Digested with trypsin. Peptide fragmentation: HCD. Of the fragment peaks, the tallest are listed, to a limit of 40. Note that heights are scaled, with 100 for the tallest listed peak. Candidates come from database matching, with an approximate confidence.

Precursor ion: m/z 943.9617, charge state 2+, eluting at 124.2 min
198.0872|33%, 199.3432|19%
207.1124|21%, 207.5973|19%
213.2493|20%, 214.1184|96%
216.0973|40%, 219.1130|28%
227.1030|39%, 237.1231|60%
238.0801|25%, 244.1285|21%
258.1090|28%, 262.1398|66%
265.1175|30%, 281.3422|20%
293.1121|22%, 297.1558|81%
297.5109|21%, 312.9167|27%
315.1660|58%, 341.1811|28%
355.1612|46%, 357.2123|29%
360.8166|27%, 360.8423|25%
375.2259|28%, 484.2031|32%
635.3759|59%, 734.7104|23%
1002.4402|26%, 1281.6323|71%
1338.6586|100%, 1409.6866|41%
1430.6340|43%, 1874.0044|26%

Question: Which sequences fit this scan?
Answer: VNTYAGPEQEYFLIDK, probability 0.99

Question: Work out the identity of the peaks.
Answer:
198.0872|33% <NT-H2O internal>, 199.3432|19% <?>
207.1124|21% <?>, 207.5973|19% <?>
213.2493|20% <?>, 214.1184|96% <b2+>
216.0973|40% <NT internal>, 219.1130|28% <?>
227.1030|39% <PE internal>, 237.1231|60% <TY-CO internal>
238.0801|25% <?>, 244.1285|21% <y2-H2O+>
258.1090|28% <EQ internal>, 262.1398|66% <y2+>
265.1175|30% <TY internal>, 281.3422|20% <?>
293.1121|22% <EY internal>, 297.1558|81% <b3-H2O+>
297.5109|21% <?>, 312.9167|27% <?>
315.1660|58% <b3+>, 341.1811|28% <?>
355.1612|46% <PEQ internal>, 357.2123|29% <y3-H2O+>
360.8166|27% <?>, 360.8423|25% <?>
375.2259|28% <y3+>, 484.2031|32% <PEQE internal>
635.3759|59% <y5+>, 734.7104|23% <?>
1002.4402|26% <?>, 1281.6323|71% <y10+>
1338.6586|100% <y11+>, 1409.6866|41% <y12+>
1430.6340|43% <?>, 1874.0044|26% <?>

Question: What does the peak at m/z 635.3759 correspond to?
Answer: m/z 635.3759 is identified as y5+, representing the last 5 residues (FLIDK), charge 1+.

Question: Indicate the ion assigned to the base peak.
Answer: m/z 1338.6586 = y11+; the last 11 residues (GPEQEYFLIDK), charge 1+.

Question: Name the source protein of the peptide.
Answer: Glutamine synthetase (glnA, Q8KCK4), residues 195 to 210.